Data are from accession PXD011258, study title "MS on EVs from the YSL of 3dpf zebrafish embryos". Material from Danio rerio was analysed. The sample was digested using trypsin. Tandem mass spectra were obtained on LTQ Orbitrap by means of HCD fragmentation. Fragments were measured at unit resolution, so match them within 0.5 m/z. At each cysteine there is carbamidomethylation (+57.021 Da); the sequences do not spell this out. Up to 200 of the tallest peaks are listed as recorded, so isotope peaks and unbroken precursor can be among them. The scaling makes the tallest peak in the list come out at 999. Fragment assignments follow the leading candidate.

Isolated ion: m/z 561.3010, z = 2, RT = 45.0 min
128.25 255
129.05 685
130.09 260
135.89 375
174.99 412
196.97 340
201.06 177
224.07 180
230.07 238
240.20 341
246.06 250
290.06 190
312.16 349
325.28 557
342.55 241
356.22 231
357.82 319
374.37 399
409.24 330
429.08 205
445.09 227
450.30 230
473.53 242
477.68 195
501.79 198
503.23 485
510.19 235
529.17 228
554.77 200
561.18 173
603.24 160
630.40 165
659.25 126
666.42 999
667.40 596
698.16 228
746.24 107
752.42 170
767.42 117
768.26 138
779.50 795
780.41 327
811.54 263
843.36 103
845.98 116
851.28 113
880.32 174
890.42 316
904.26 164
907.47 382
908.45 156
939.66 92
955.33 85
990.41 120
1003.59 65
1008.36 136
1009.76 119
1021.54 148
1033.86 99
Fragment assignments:
mz,ion
174.99,y1
246.06,y2
374.37,y3
503.23,y4
666.42,y5
779.50,y6
907.47,y7
1008.36,y8
356.22,y3-H2O
990.41,y8-H2O
325.28,b3-H2O
135.89,imm Y
780.41,y6 M+1
908.45,y7 M+1
Call: ITQLYEQAR
Confidence in the match: about even, 50%
Could also be: LTQLYEQAR (about even, 50%)
These differ only by I and L, which have the same mass.
Observed mass: 1120.587 Da